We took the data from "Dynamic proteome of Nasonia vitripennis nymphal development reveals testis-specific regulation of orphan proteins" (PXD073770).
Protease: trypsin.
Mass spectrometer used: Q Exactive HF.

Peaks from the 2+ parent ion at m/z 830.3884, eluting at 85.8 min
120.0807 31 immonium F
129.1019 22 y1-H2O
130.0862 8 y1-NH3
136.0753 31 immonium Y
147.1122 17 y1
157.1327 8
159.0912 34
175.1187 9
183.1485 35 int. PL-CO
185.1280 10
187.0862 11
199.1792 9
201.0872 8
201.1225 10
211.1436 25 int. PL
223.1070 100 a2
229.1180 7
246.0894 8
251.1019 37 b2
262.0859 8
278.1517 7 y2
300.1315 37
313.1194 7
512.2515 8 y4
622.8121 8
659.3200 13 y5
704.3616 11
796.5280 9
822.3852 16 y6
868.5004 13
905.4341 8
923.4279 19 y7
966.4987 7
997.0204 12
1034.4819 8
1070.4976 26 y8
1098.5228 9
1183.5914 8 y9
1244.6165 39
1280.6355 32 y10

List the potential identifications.
SYEPLFTYFAYMK [0.99]